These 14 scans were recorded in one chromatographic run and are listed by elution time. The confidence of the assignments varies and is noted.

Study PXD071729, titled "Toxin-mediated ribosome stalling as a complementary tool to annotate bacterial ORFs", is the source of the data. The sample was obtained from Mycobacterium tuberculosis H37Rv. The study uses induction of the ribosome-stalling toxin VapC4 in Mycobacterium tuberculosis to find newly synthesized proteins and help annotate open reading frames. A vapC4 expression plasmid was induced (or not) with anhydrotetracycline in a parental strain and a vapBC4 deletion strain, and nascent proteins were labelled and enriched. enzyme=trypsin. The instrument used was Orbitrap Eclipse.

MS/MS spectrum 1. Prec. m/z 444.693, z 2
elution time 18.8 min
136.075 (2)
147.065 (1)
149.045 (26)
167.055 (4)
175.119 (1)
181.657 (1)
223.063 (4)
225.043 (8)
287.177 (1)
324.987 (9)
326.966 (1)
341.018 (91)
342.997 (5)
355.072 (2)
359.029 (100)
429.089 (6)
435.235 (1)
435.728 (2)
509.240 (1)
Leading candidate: ESYGM[Oxidation]ASK
Chance of being right: 60%
Also possible: none in contention
Peaks accounted for:
imm. Y 136.075
y3-H2O 287.177
y5 509.240

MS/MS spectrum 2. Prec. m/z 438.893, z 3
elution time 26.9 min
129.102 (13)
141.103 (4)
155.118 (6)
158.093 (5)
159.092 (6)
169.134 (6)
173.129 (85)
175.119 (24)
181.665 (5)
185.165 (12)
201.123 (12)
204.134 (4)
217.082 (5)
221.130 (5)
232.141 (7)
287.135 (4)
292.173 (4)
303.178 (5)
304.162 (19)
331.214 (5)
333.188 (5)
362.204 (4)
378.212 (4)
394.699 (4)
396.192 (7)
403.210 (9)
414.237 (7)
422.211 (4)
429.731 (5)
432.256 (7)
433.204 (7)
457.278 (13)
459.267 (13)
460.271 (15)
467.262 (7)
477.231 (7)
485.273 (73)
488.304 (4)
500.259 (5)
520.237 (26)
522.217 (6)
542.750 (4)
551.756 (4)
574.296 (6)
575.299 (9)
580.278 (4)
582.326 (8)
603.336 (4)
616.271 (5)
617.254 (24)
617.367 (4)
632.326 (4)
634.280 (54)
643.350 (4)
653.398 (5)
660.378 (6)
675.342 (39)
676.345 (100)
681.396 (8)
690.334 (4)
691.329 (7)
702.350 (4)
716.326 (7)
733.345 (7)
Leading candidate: KVGEAPVNSEER
Chance of being right: 99%
Also possible: none in contention
Modified residues: none
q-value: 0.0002
Protein match: Uncharacterized protein Rv2633c (Rv2633c, P9WL59)
Residues: 20-31
Protein's organism: Mycobacterium tuberculosis
Peaks accounted for:
y1-NH3 158.093
y1 175.119
y2-NH3 287.135
y2 304.162
b4 414.237
y3 433.204
a5 457.278
b5-H2O 467.262
b5 485.273
y4 520.237
b6 582.326
y5-H2O 616.271
y5-NH3 617.254
y5 634.280
a7 653.398
b7 681.396
y6-NH3 716.326
y6 733.345

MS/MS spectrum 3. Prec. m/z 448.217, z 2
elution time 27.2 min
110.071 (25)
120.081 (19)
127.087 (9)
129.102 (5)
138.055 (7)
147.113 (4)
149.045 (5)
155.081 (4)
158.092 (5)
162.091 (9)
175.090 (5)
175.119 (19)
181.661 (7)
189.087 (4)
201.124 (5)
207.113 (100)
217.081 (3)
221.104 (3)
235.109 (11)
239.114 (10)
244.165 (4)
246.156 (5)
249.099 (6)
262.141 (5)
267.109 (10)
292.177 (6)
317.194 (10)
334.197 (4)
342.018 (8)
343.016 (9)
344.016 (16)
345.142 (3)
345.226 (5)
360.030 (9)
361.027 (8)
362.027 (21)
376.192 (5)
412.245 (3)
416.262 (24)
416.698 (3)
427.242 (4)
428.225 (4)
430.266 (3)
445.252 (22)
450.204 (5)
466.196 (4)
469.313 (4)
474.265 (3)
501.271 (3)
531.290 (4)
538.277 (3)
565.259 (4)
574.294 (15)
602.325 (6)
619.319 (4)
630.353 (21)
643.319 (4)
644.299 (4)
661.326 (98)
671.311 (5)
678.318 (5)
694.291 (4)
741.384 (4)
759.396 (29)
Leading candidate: SFSEQAAR
Chance of being right: 99%
Also possible: none in contention
Modified residues: none
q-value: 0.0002
Protein match: 2'-acyl-2-O-sulfo-trehalose (hydroxy)phthioceranyltransferase PapA1 (papA1, P9WIK9)
Residues: 54-61
Protein's organism: Mycobacterium tuberculosis
Peaks accounted for:
imm. F 120.081
y1-NH3 158.092
y1 175.119
int SE-CO 189.087
a2 207.113
int SE 217.081
b2 235.109
y2 246.156
y3 317.194
int SEQ 345.142
y4-H2O 427.242
y4-NH3 428.225
y4 445.252
y5 574.294
y6-H2O 643.319
y6-NH3 644.299
y6 661.326
Likely also present: HEVDAGLR, charge 2, m/z 448.73; its peaks: b2 267.109, y3 345.226, y4 416.262, y5 531.290, y6 630.353, y7 759.396

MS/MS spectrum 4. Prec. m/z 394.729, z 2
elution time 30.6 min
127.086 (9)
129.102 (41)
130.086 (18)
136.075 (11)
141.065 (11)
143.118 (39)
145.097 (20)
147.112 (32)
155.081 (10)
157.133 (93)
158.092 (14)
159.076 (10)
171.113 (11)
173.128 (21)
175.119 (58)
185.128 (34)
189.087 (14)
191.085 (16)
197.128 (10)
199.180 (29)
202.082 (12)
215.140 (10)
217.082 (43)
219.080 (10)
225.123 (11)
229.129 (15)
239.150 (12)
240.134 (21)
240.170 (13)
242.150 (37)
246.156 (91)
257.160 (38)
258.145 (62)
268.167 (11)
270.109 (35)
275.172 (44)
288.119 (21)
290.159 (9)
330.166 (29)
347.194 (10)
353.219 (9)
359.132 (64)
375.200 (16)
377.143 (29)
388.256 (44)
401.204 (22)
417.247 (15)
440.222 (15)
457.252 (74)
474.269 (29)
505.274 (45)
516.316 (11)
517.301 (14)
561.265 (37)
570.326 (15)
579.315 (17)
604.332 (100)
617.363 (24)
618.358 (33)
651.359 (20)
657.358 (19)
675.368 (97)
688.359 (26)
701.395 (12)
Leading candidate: LASELQK
Chance of being right: 99%
Also possible: none in contention
Modified residues: none
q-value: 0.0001
Protein match: UvrABC system protein A (uvrA, P9WQK7)
Residues: 853-859
Protein's organism: Mycobacterium tuberculosis
Peaks accounted for:
y1-H2O 129.102
y1-NH3 130.086
y1 147.112
a2 157.133
b2 185.128
y2-H2O 257.160
y2-NH3 258.145
int ASE-H2O 270.109
y2 275.172
int ASE 288.119
int SEL 330.166
y3 388.256
b4 401.204
y4 517.301
y5 604.332
y6-H2O 657.358
y6 675.368

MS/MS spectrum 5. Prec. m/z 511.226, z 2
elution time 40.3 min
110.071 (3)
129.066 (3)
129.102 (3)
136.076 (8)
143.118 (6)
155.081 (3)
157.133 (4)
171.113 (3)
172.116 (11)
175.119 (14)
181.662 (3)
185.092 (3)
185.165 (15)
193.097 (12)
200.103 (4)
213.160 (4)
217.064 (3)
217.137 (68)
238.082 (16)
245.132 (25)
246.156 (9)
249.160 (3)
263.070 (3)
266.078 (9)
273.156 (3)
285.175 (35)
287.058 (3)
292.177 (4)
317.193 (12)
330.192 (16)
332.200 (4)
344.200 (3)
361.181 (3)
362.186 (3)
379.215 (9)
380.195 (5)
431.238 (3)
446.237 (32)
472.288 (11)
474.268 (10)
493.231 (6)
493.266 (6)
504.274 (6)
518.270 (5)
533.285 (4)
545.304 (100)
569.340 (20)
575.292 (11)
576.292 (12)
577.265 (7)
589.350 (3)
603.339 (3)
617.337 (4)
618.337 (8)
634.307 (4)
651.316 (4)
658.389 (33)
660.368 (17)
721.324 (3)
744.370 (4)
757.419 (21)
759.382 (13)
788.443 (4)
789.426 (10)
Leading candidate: M[Oxidation]DPEQMVR
Chance of being right: 90%
Also possible: none in contention
Modified residues: oxidation on M1
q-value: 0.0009
Protein match: Glucose-1-phosphate adenylyltransferase (glgC, P9WN43)
Residues: 132-139
Protein's organism: Mycobacterium tuberculosis
Peaks accounted for:
y1 175.119
b2 263.070
y6 2+ 380.195
y4 533.285
y6 759.382

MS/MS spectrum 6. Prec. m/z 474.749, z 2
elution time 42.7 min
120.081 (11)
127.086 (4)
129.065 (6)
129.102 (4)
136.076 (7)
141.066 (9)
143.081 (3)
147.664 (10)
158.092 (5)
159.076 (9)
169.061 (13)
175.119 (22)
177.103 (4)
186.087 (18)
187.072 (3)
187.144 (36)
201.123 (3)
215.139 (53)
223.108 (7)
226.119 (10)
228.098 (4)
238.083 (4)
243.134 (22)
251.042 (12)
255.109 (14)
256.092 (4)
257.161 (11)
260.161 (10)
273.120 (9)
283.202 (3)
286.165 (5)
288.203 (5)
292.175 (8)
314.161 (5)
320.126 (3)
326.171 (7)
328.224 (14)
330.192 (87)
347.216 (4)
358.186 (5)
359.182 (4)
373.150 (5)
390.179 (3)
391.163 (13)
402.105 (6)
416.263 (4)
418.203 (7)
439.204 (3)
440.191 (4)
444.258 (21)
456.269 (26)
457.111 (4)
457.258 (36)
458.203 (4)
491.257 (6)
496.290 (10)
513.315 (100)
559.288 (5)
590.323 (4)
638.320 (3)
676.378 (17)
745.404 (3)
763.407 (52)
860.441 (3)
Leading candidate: ANSYPQLR
Chance of being right: 99%
Also possible: none in contention
Modified residues: none
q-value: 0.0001
Protein match: Methyltransferase (Rv3528c, I6YGE4)
Residues: 74-81
Protein's organism: Mycobacterium tuberculosis
Peaks accounted for:
imm. Y 136.076
a2 158.092
b2-NH3 169.061
y1 175.119
b2 186.087
b3-H2O 255.109
b3-NH3 256.092
y4 2+ 257.161
b3 273.120
y2 288.203
y3 416.263
y4-NH3 496.290
y4 513.315
y5 676.378
y6-H2O 745.404
y6 763.407

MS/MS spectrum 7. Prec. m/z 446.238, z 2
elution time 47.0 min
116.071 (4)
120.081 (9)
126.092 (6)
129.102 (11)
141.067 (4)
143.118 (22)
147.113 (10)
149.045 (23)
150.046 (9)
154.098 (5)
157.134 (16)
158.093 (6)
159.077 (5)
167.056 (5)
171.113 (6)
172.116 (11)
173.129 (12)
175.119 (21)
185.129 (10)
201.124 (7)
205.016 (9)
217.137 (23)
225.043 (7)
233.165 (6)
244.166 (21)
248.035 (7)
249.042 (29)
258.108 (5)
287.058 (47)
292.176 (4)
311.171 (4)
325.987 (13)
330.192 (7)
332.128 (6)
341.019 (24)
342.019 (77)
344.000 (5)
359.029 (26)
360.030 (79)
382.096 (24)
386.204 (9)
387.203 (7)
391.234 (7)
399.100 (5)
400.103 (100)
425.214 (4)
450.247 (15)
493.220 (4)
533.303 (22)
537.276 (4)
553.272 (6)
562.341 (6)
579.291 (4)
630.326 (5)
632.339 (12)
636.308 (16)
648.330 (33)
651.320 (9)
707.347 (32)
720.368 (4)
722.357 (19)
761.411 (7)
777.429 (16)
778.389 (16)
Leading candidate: LAAGEAFGR
Chance of being right: 90%
Also possible: none in contention
Modified residues: none
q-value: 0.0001
Protein match: (5R,7aS)-5-hydroxy-7a-methyl-1-oxo-2,3,5,6,7,7a-hexahydro-1H-indene-carboxyl-CoA reductase (ipdF, I6YCF0)
Residues: 220-228
Protein's organism: Mycobacterium tuberculosis
Peaks accounted for:
imm. F 120.081
a2 157.134
y1-NH3 158.093
y1 175.119
b2 185.129
y4 450.247
y5 579.291
y6 636.308
y7 707.347
y8 778.389

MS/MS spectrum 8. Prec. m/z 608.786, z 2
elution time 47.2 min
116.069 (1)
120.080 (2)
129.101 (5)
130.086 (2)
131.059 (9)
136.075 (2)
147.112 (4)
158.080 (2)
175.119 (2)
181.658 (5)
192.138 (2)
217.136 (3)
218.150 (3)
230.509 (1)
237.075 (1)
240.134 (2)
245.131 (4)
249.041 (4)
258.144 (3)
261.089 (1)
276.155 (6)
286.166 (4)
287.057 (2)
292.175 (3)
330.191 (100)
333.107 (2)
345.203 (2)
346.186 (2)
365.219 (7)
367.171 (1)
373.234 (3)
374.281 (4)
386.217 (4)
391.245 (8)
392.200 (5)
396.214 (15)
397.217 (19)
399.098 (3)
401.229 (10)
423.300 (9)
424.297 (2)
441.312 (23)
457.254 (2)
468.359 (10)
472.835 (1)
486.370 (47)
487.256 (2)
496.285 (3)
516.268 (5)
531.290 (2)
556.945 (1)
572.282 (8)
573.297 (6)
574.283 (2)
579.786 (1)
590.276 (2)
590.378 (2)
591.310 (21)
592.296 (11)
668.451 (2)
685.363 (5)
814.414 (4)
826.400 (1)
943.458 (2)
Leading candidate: AAMEELGEPNR
Chance of being right: 90%
Also possible: none in contention
Modified residues: none
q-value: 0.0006
Protein match: Probable dehydrogenase/reductase (Rv0303, O07230)
Residues: 44-54
Protein's organism: Mycobacterium tuberculosis
Peaks accounted for:
y1 175.119
y3 386.217
y5 572.282
y6 685.363
y7 814.414
y8 943.458

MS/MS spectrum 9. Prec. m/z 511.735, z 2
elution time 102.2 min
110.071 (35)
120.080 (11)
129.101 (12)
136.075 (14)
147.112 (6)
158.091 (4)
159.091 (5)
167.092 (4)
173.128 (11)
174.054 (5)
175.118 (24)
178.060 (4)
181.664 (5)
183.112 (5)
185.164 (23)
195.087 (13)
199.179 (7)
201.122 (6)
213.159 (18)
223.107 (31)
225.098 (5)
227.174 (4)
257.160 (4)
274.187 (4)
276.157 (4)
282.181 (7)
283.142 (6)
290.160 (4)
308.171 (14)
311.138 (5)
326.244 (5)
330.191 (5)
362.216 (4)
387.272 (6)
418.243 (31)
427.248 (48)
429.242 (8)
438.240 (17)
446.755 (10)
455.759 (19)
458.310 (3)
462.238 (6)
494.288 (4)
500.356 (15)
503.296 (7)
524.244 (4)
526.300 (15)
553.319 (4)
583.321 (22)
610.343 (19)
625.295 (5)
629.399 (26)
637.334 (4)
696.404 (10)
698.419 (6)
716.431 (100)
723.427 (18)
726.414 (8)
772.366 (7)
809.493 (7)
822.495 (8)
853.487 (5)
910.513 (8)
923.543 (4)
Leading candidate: SYFYWEK
Chance of being right: 90%
Also possible: none in contention
Modified residues: none
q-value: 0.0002
Peaks accounted for:
imm. F 120.080
y1-H2O 129.101
imm. Y 136.075
y1 147.112
imm. W 159.091
a2 223.107
y2 276.157
y3 462.238
y4 625.295
y5 772.366

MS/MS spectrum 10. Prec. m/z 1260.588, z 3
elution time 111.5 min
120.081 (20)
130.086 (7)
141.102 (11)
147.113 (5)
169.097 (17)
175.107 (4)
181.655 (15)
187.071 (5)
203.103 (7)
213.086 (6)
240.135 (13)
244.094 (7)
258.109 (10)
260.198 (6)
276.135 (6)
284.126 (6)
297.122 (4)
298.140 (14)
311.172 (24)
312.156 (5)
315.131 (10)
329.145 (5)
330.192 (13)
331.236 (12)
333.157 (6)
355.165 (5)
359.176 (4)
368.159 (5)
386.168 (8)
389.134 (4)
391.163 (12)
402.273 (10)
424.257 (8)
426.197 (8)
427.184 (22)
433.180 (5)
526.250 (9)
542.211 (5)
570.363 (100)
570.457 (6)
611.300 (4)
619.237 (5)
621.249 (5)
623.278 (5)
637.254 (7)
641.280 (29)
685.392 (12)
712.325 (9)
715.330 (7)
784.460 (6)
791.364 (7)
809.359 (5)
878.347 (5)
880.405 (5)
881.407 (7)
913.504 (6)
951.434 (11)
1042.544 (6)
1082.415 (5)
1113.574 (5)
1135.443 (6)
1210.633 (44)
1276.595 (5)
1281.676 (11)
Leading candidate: TTFDGDTSAGEAVDLTEANAFQDAAAPAEEVDPAAALK
Chance of being right: 90%
Also possible: none in contention
Modified residues: none
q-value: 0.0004
Protein match: Transcription termination/antitermination protein NusG (nusG, P9WIU9)
Residues: 2-39
Protein's organism: Mycobacterium tuberculosis
Peaks accounted for:
imm. F 120.081
y1-NH3 130.086
int AP-CO 141.102
y1 147.113
int AP 169.097
a2 175.107
int GE 187.071
b2 203.103
int DP 213.086
int AAP 240.135
int QD 244.094
int AGE 258.109
y2 260.198
int FQ 276.135
int DPA 284.126
int EAN-H2O 297.122
int PAE 298.140
int AAAP 311.172
int VDP 312.156
int EAN 315.131
int AGEA 329.145
y3 331.236
int NAF 333.157
int DPAA 355.165
int EANA 386.168
int DGDT 389.134
int FQD 391.163
y4 402.273
int PAAAL 424.257
int PAEE 427.184
int PAEEV 526.250
y6 570.363
b6-H2O 619.237
b6 637.254
int PAEEVD 641.280
y7 685.392
y8 784.460
b9-H2O 878.347
y9 913.504
y10 1042.544
b11 1082.415
y11 1113.574
b12-H2O 1135.443
y12 1210.633
y13 1281.676

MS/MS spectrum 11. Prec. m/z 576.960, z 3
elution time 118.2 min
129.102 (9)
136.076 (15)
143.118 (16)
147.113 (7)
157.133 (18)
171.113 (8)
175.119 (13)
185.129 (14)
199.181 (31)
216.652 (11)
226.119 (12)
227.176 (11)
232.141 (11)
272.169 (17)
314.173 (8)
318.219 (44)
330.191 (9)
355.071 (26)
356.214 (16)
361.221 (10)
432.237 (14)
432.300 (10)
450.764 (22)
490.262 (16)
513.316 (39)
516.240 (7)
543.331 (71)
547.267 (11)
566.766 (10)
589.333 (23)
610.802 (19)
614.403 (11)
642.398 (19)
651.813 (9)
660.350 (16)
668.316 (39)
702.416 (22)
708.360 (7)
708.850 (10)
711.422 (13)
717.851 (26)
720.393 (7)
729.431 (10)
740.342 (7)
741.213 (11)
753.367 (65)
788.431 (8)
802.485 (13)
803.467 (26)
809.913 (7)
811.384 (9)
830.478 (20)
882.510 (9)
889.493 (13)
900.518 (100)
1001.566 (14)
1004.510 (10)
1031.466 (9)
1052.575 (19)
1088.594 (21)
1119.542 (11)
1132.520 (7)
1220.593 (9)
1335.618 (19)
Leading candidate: ALELGLTGYAANHADGR
Chance of being right: 90%
Also possible: none in contention
Modified residues: none
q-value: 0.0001
Protein match: Acylphosphatase (acyP, P9WQC9)
Residues: 29-45
Protein's organism: Mycobacterium tuberculosis
Peaks accounted for:
imm. Y 136.076
a2 157.133
y1 175.119
b2 185.129
y2 232.141
b3 314.173
y10 2+ 516.240
y11 2+ 566.766
y13 2+ 651.813
y14 2+ 708.360
y7 740.342
y8 811.384
y10 1031.466
y11 1132.520

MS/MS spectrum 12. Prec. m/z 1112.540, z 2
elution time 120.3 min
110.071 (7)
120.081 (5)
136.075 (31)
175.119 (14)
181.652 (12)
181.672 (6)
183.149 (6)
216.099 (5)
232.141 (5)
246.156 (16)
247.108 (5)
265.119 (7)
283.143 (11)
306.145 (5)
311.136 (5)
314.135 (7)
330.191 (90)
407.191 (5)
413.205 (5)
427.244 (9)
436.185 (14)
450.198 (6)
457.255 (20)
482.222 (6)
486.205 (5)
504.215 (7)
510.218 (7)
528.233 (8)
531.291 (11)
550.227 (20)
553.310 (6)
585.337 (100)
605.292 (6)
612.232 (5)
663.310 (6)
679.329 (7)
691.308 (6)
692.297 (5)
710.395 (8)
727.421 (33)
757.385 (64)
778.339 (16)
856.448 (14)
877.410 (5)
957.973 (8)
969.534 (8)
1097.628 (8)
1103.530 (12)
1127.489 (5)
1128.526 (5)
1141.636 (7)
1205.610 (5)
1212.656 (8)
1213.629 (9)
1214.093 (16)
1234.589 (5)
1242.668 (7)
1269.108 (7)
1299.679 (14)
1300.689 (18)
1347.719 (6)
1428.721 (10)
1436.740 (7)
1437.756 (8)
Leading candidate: YFADDALSEDKLVPEGIEGR
Chance of being right: 98%
Also possible: none in contention
Modified residues: none
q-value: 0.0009
Protein match: Inosine-5'-monophosphate dehydrogenase (guaB, P9WKI7)
Residues: 444-463
Protein's organism: Mycobacterium tuberculosis
Peaks accounted for:
imm. F 120.081
imm. Y 136.075
y1 175.119
y2 232.141
a2 283.143
b2 311.136
y5 531.291
b5 612.232
y7 757.385
b7-H2O 778.339
y8 856.448
y9 969.534
y10 1097.628
precursor-H2O 2+ 1103.530
y11 1212.656
y13 1428.721

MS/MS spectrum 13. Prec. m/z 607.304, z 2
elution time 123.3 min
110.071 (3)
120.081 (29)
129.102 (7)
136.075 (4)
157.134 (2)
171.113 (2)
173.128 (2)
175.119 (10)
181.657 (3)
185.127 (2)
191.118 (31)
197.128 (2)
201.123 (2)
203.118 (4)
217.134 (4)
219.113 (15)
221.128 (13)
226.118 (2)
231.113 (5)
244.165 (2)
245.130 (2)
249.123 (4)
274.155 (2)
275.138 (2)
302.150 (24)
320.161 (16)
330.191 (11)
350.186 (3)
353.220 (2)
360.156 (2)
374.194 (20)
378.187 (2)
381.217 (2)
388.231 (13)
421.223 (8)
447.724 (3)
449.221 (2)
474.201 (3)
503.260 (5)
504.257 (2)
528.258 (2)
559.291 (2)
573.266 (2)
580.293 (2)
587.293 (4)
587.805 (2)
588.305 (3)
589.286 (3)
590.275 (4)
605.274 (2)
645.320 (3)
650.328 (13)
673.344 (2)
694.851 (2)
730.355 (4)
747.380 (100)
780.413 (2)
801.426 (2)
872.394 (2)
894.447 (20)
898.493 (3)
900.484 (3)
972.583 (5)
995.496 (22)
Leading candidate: AFTFPFDNVR
Chance of being right: 99%
Also possible: none in contention
Modified residues: none
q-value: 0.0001
Protein match: Uracil-DNA glycosylase (ung, P9WFQ9)
Residues: 52-61
Protein's organism: Mycobacterium tuberculosis
Peaks accounted for:
imm. F 120.081
y1 175.119
a2 191.118
int FP-CO 217.134
b2 219.113
int FT-CO 221.128
int FT-H2O 231.113
int FP 245.130
int FT 249.123
b3-H2O 302.150
b3 320.161
int PFD 360.156
y6 2+ 374.194
y3 388.231
y7 2+ 447.724
b4-H2O 449.221
int PFDN 474.201
y4 503.260
int PFDNV 573.266
y5 650.328
y6-NH3 730.355
y6 747.380
y7 894.447
y8 995.496

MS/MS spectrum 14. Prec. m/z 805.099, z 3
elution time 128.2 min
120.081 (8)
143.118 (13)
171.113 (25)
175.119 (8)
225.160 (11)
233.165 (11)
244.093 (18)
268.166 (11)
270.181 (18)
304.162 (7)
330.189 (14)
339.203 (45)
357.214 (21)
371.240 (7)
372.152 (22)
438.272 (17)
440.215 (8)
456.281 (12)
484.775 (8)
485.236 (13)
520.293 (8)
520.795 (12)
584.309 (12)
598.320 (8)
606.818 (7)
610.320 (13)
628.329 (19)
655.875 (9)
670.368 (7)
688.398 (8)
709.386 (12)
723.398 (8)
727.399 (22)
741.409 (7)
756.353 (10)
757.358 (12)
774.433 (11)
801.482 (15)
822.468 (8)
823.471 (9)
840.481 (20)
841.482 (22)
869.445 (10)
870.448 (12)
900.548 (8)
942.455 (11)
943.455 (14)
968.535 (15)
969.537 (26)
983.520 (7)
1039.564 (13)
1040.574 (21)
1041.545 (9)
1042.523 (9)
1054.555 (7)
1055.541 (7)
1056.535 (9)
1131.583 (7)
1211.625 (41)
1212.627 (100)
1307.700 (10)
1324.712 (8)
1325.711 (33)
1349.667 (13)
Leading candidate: IAGSGAM[Oxidation]ASVELPGQQVLSELAIR
Chance of being right: 60%
Also possible: none in contention
Peaks accounted for:
y1 175.119
y12 2+ 655.875
y6 688.398
y7 801.482
y8 900.548